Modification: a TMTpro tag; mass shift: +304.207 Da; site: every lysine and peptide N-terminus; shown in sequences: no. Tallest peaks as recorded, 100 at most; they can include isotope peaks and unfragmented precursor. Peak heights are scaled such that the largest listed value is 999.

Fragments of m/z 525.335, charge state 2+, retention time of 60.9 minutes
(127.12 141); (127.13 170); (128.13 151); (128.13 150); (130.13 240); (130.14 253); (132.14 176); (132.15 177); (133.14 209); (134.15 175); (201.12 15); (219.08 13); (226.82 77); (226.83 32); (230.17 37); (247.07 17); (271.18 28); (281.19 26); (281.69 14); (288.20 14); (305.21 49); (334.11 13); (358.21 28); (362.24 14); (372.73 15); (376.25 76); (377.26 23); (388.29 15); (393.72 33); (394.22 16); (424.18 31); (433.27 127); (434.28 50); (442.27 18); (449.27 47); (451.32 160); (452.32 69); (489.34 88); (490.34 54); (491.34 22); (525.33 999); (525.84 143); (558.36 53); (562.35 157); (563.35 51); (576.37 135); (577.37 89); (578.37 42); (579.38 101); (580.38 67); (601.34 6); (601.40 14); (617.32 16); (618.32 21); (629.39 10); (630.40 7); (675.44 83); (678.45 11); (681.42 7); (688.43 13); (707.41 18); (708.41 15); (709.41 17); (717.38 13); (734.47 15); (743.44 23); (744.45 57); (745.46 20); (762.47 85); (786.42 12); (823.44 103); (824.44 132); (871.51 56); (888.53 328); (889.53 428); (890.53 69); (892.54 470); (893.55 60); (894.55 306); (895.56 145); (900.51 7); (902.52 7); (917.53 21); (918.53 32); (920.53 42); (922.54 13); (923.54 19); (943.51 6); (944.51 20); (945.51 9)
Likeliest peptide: GSILSIR
Confidence in the match: probable, 90%
Molecular formula: C40[13C]7H85N11[15N]2O13
Calculated mass: 1048.6565 Da
Intensity explained: 48%
Taxon: Bdellovibrio bacteriovorus
Residues the ladder does not order: I6-R7
Fragment ions:
288.20: y2 +IR
601.40: y5 +ILS
688.43: y6 +S
362.24: b1 +G
449.27: b2 +S
562.35: b3 +I
675.44: b4 +L
762.47: b5 +S
271.18: y2-NH3
358.21: y3-NH3
744.45: b5-H2O
734.47: a5
525.33: prec 2+
305.21: intact tag
127.12: tag reporter
127.13: tag reporter
128.13: tag reporter
128.13: tag reporter
130.13: tag reporter
130.14: tag reporter
132.14: tag reporter
132.15: tag reporter
133.14: tag reporter
134.15: tag reporter
525.84: prec 2+ iso1
563.35: b3 iso1
745.46: b5-H2O iso1

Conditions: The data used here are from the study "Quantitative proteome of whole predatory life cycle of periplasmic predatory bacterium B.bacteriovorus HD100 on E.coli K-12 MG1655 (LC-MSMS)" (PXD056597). Source species: Bdellovibrio bacteriovorus HD100. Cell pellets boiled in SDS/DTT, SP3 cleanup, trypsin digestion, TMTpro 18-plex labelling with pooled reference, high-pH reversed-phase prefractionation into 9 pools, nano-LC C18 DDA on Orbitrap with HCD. enzyme=trypsin. The experiment used Orbitrap Fusion Lumos as its mass spectrometer.